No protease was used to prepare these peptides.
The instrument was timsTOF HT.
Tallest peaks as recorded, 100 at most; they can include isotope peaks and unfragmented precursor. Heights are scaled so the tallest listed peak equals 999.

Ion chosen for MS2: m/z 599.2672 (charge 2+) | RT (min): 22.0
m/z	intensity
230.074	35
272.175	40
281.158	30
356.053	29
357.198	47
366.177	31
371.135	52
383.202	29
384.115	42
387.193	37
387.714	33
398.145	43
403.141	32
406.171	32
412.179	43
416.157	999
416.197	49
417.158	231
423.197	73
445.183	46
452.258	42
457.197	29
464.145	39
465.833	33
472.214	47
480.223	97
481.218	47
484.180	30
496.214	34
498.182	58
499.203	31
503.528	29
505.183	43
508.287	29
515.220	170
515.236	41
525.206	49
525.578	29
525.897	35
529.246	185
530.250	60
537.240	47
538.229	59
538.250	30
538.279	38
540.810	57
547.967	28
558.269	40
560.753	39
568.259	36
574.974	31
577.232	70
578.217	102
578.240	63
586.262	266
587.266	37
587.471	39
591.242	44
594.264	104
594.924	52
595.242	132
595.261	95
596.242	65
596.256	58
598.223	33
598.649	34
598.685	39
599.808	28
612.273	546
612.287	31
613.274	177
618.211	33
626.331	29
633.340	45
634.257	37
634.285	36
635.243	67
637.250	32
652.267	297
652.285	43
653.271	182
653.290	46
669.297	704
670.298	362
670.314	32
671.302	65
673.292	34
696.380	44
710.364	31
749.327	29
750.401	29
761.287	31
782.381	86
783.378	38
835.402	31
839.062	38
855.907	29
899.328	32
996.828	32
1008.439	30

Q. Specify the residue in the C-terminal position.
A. G (glycine).

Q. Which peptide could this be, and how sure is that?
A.
1. NDWIGPPNNNG	0.99

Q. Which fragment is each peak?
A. b3 at 416.157 | y7 at 669.297 | y6 at 612.273 | y7 13C at 670.298 | y7-NH3 at 652.267 | b5 at 586.262 | b3 13C at 417.158 | b4 at 529.246 | y7-NH3 13C at 653.271 | y6 13C at 613.274 | y5 at 515.220 | y6-NH3 at 595.242 | y8 at 782.381 | int PPNN at 423.197 | y6-NH3 13C at 596.242 | y7 13C2 at 671.302 | b4 13C at 530.250 | int PPNNN at 537.240 | b3-H2O at 398.145 | a5 at 558.269 | y8 13C at 783.378 | b5 13C at 587.266 | b5-H2O at 568.259 | b2 at 230.074 | int GPPN at 366.177 | b9 at 1008.439